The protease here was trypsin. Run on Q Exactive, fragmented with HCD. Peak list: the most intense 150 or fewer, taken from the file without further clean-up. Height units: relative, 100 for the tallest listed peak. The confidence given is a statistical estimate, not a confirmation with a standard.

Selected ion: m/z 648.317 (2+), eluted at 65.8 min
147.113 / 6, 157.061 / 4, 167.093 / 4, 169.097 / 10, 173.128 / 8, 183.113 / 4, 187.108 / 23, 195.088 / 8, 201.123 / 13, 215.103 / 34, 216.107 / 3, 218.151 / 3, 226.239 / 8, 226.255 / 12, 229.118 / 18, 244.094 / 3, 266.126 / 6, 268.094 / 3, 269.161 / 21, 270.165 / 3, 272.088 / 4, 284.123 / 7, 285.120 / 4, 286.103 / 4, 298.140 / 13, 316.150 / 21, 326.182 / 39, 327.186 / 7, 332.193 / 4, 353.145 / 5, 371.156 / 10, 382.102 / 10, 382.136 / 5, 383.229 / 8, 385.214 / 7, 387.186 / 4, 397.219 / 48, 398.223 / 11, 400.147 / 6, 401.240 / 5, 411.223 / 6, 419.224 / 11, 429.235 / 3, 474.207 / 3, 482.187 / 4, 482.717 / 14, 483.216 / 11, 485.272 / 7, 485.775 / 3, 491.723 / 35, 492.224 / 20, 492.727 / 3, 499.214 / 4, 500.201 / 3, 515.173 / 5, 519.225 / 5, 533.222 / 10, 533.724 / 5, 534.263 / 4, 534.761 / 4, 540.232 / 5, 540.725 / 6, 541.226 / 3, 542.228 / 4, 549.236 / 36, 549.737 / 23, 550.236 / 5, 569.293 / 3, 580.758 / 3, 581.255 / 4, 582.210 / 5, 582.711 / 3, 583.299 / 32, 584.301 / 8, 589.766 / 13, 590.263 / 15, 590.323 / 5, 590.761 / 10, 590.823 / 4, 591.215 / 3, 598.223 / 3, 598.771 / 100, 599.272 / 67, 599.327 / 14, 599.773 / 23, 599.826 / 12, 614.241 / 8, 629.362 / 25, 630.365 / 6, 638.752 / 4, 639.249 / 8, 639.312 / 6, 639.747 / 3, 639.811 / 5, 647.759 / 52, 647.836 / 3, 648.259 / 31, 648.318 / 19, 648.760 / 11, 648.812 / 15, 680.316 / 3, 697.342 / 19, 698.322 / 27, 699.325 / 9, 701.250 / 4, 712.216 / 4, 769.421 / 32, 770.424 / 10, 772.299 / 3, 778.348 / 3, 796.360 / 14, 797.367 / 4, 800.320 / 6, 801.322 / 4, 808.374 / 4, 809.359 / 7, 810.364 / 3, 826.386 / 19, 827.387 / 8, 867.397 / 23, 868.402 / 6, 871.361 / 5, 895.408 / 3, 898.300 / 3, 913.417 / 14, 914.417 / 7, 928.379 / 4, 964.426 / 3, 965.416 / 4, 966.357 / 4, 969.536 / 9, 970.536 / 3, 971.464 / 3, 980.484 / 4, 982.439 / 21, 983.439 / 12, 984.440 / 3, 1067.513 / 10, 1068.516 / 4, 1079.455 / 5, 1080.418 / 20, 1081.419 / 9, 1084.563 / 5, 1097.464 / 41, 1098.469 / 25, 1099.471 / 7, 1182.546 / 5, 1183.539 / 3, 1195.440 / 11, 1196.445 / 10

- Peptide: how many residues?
  12 residues long.

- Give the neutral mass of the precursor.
  The value is 1294.619 Da, the product of (m/z − 1.00728) and 2.

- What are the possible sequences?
  LDSLAS[Phospho]PLSNAK
Confidence: confident, 99%
Next best: none in contention

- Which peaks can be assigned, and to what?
  y1 (147.113) | a2 (201.123) | y2 (218.151) | b2 (229.118) | b3-H2O (298.140) | b3 (316.150) | y3 (332.193) | y8-H3PO4++ (385.214) | internal DSLA (387.186) | a4 (401.240) | b4-H2O (411.223) | y4 (419.224) | b4 (429.235) | y10-H3PO4++ (485.272) | y10-H3PO4++ isotope (485.775) | y10++ (534.263) | y10++ isotope (534.761) | b6-H3PO4 (569.293) | precursor-H3PO4++ (599.327) | precursor-H3PO4++ isotope (599.826) | y6 (629.362) | y6 isotope (630.365) | precursor-H2O++ (639.312) | precursor-H2O++ isotope (639.811) | precursor++ (648.318) | y8-H3PO4 (769.421) | y8-H3PO4 isotope (770.424) | y7-H2O (778.348) | y7 (796.360) | y7 isotope (797.367) | y8 (867.397) | y8 isotope (868.402) | y10-H3PO4 (969.536) | y10-H3PO4 isotope (970.536) | y9 (980.484) | y10 (1067.513) | y10 isotope (1068.516) | y11-H3PO4 (1084.563) | y11 (1182.546) | y11 isotope (1183.539)